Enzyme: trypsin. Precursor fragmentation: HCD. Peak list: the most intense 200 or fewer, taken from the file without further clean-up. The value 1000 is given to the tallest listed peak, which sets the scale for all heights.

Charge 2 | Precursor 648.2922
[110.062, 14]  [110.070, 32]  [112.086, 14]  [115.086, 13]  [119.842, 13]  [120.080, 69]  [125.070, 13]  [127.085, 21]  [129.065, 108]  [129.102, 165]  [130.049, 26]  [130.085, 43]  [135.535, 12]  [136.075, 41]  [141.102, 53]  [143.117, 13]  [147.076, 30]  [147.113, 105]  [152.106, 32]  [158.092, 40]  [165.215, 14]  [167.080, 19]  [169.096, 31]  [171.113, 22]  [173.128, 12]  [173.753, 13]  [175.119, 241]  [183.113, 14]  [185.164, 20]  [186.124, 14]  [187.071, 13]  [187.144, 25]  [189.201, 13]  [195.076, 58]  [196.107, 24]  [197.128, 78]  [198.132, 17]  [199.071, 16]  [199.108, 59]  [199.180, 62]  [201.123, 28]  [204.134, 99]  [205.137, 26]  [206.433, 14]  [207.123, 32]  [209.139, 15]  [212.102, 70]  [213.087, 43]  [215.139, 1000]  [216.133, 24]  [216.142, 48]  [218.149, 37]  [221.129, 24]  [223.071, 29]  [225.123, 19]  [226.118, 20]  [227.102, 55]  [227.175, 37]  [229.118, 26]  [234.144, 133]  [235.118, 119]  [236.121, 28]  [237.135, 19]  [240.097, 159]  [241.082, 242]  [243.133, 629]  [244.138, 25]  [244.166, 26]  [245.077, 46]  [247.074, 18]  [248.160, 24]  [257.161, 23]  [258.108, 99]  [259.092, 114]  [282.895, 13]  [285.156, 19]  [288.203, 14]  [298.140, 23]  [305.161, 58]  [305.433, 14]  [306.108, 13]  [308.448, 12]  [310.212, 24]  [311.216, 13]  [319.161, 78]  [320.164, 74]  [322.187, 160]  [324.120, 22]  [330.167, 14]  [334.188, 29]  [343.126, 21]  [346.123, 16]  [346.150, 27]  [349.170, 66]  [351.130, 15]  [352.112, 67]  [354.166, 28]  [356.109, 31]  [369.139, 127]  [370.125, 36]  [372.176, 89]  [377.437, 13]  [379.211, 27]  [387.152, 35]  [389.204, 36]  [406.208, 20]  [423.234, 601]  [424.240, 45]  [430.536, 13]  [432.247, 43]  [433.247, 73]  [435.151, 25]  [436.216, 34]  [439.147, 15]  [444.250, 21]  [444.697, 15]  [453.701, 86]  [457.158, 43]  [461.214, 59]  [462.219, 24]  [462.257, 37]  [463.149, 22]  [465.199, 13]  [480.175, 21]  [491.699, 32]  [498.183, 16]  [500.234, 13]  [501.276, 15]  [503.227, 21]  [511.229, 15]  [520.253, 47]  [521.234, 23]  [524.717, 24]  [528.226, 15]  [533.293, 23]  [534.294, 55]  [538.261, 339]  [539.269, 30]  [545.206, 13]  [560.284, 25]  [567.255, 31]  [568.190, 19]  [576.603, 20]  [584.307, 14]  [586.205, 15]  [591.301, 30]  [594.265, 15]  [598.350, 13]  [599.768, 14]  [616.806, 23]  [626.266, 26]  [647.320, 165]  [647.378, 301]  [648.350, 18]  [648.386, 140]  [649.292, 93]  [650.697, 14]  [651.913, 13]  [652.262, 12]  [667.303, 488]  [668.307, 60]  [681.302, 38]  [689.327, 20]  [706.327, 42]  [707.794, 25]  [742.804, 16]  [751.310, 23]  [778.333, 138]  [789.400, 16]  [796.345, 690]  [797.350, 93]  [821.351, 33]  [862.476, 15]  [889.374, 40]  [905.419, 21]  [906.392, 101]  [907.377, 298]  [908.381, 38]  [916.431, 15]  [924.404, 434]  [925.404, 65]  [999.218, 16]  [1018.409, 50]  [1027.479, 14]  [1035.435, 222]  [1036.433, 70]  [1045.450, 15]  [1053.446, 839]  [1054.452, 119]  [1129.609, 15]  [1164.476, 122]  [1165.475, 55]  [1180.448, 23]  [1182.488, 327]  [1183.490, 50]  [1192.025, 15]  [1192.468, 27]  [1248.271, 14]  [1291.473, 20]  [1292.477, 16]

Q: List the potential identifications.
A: LEEQEEDTFR
Probability: 0.99
Next best: none

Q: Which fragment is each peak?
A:
| m/z | ion |
|---|---|
| 175.119 | y1 |
| 322.187 | y2 |
| 423.234 | y3 |
| 538.261 | y4 |
| 667.303 | y5 |
| 796.345 | y6 |
| 924.404 | y7 |
| 1053.446 | y8 |
| 1182.488 | y9 |
| 243.133 | b2 |
| 372.176 | b3 |
| 500.234 | b4 |
| 158.092 | y1-NH3 |
| 305.161 | y2-NH3 |
| 406.208 | y3-NH3 |
| 520.253 | y4-H2O |
| 521.234 | y4-NH3 |
| 778.333 | y6-H2O |
| 906.392 | y7-H2O |
| 907.377 | y7-NH3 |
| 453.701 | y7-H2O++ |
| 1035.435 | y8-H2O |
| 1164.476 | y9-H2O |
| 225.123 | b2-H2O |
| 354.166 | b3-H2O |
| 215.139 | a2 |
| 240.097 | int. EQ-H2O |
| 241.082 | int. EE-H2O |
| 245.077 | int. ED |
| 258.108 | int. EQ |
| 259.092 | int. EE |
| 346.123 | int. EDT |
| 369.139 | int. EEQ-H2O |
| 387.152 | int. EEQ |
| 112.086 | immonium R-NH3 |
| 120.080 | immonium F |
| 216.142 | a2 iso1 |
| 244.138 | b2 iso1 |
| 424.240 | y3 iso1 |
| 539.269 | y4 iso1 |
| 668.307 | y5 iso1 |
| 797.350 | y6 iso1 |
| 908.381 | y7-NH3 iso1 |
| 925.404 | y7 iso1 |
| 1036.433 | y8-H2O iso1 |
| 1054.452 | y8 iso1 |
| 1165.475 | y9-H2O iso1 |
| 1183.490 | y9 iso1 |

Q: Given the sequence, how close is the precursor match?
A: Since the calculated m/z is 648.2911, the error works out to +1.6 ppm.